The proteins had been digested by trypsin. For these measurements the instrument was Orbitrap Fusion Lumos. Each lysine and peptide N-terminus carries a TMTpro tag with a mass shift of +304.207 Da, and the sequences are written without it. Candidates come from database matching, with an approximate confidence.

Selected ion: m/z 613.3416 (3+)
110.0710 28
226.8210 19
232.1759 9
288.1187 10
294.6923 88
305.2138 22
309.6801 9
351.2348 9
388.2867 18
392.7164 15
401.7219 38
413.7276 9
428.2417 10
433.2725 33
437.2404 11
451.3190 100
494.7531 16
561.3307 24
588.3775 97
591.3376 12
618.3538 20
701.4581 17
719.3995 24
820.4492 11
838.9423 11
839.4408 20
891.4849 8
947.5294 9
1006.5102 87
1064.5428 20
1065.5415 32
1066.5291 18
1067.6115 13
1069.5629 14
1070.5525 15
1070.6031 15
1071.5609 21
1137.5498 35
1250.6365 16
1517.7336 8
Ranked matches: {"QQGTTADMIHK": "near certain"}
Chemical formula: C66[13C]14H134N18[15N]4O24S; Share of listed intensity explained: 64%; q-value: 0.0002; Stretches of unproven order: none
Peak identities:
110.0710 28 Imm-H
226.8210 19 n/a
232.1759 9 n/a
288.1187 10 internal TAD
294.6923 88 y2^2
305.2138 22 tag ion
309.6801 9 n/a
351.2348 9 y3^2
388.2867 18 n/a
392.7164 15 n/a
401.7219 38 n/a
413.7276 9 n/a
428.2417 10 n/a
433.2725 33 b1
437.2404 11 n/a
451.3190 100 y1
494.7531 16 n/a
561.3307 24 b2
588.3775 97 y2
591.3376 12 n/a
618.3538 20 b3
701.4581 17 y3
719.3995 24 b4
820.4492 11 b5
838.9423 11 n/a
839.4408 20 n/a
891.4849 8 b6
947.5294 9 y5
1006.5102 87 b7
1064.5428 20 n/a
1065.5415 32 n/a
1066.5291 18 n/a
1067.6115 13 n/a
1069.5629 14 n/a
1070.5525 15 n/a
1070.6031 15 n/a
1071.5609 21 n/a
1137.5498 35 b8
1250.6365 16 b9
1517.7336 8 n/a